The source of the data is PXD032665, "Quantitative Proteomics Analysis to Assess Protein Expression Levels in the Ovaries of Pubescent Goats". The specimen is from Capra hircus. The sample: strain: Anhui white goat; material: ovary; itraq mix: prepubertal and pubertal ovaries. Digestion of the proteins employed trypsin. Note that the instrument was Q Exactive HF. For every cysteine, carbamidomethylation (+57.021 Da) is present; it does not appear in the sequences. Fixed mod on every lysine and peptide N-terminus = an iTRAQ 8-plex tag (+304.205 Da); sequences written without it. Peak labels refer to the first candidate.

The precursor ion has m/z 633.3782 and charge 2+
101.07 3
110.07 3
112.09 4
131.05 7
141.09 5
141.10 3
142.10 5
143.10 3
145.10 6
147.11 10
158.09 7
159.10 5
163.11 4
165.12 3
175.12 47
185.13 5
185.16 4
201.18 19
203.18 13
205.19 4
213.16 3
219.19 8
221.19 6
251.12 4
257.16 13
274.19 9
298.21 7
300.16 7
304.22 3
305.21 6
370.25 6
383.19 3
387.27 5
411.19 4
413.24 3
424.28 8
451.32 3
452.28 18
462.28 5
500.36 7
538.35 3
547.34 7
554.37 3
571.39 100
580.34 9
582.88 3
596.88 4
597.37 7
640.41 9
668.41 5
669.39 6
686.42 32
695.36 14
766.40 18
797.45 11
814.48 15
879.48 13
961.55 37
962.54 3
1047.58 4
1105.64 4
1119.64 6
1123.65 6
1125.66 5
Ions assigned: 101.07 imm. Q, 112.09 imm. R-NH3, 158.09 y1-NH3, 175.12 y1, 185.13 internal AL, 185.16 internal LV-CO, 213.16 internal LV, 257.16 y2-NH3, 274.19 y2, 298.21 internal ALL, 300.16 internal N[Deamidated]AL, 305.21 tag ion, 370.25 y3-NH3, 387.27 y3, 413.24 internal N[Deamidated]ALL, 424.28 a1, 452.28 b1, 500.36 y4, 554.37 y5-NH3, 571.39 y5, 580.34 b2, 669.39 y6-NH3, 686.42 y6, 695.36 b3, 766.40 b4, 797.45 y7-NH3, 814.48 y7, 879.48 b5
Candidate peptides: {"FQN[Deamidated]ALLVR": 0.50, "FQN[Deamidated]ALIVR": 0.50}
The I/L forms fit the peaks equally well.
Neutral mass: 1264.742 Da